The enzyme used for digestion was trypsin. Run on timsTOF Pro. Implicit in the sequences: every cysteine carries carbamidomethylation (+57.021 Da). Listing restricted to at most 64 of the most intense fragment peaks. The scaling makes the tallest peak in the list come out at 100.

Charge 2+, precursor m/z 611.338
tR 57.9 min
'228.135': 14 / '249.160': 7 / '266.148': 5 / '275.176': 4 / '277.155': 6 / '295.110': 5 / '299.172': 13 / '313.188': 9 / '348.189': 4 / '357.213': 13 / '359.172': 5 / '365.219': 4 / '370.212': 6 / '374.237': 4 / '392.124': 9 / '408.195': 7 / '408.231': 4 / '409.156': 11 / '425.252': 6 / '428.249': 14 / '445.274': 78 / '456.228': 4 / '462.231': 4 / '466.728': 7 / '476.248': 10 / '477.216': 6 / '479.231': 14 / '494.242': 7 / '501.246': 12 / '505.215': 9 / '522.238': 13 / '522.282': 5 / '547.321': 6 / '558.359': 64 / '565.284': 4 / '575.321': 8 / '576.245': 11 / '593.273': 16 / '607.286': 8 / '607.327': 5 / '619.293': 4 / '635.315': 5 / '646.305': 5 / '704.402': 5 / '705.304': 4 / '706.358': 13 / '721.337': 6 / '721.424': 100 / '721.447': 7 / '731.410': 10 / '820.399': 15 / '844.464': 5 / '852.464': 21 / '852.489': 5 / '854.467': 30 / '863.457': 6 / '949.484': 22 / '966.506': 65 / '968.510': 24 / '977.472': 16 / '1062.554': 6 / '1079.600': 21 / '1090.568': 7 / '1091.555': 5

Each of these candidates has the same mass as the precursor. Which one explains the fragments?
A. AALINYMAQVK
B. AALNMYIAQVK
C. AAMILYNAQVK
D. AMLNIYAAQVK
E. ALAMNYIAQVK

Best fit: B
Looking at matched b and y ions, we get 4 for A, 9 for B, 3 for C, 3 for D and 6 for E.

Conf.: 0.99
Annotation: 374.237 y3 +QVK, 445.274 y4 +A, 558.359 y5 +I, 721.424 y6 +Y, 852.464 y7 +M, 966.506 y8 +N, 1079.600 y9 +L, 370.212 b4, 501.246 b5 +M, 357.213 y3-17, 428.249 y4-17, 704.402 y6-17, 949.484 y8-17, 1062.554 y9-17, 646.305 b6-18, 228.135 LN internal, 249.160 YI-28 internal, 277.155 YI internal, 295.110 MY internal, 299.172 ALN internal, 313.188 IAQ internal, 348.189 YIA internal, 359.172 LNM internal, 408.195 MYI internal, 409.156 NMY internal, 476.248 YIAQ internal, 479.231 MYIA internal, 522.238 LNMY internal